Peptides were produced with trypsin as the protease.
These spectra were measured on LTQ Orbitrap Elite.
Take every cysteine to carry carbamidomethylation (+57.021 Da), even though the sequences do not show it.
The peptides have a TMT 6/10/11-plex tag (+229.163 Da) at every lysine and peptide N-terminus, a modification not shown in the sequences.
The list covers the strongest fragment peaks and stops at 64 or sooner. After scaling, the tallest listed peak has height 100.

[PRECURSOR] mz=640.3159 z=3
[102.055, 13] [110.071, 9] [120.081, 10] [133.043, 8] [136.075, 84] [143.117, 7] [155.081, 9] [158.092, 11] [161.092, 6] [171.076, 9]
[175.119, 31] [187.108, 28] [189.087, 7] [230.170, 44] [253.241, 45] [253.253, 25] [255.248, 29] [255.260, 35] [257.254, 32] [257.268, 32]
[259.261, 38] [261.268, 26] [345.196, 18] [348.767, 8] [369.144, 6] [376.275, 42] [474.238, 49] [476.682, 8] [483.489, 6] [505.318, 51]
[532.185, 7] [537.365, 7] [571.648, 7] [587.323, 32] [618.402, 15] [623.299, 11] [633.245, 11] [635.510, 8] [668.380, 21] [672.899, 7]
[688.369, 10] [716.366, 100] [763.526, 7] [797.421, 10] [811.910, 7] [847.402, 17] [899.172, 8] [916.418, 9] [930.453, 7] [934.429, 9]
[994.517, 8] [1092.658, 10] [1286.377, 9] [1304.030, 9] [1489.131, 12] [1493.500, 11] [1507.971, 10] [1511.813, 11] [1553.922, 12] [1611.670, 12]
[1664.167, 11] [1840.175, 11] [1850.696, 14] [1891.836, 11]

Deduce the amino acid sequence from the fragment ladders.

Neutral precursor mass: 1917.926 Da, from m/z 640.3159 at charge 3+.

For the y series, read from the C-terminus and start from water plus a proton (19.018):
y1 376.275: +357.257 = K(+229.16)
y2 505.318: +129.043 = E
y3 668.380: +163.062 = Y
y4 797.421: +129.041 = E
Gap from the last y ion to MH+: 1121.51 = a stretch that the mass alone does not identify

Reading the b ions from the N-terminus, with a proton (1.007) as the start:
b1 345.196: +344.189 = D with the terminal +229.16
b2 474.238: +129.042 = E
b3 587.323: +113.085 = L/I
b4 716.366: +129.043 = E
b5 847.402: +131.036 = M
b6 934.429: +87.027 = S

Joining the ladders at b 934.429 and y 797.421: 188.09 = a gap that could be S + T

Putting the steps together: DELEMS[188.09]EYEK. This is not a full sequence. L stands for leucine or isoleucine, which have the same mass.

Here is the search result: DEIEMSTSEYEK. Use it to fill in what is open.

TS weighs 188.080, for the gap of 188.09.
Peptide mass: 1917.928 Da (calculated).

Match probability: 0.99
Ion assignments:
- b4, 716.366
- immonium Y, 136.075
- y2, 505.318
- b2, 474.238
- whole tag, 230.170
- y1, 376.275
- b3, 587.323
- y3, 668.380
- b1, 345.196
- b5, 847.402
- immonium E, 102.055
- y4, 797.421
- a4, 688.369
- b6-H2O, 916.418
- b6, 934.429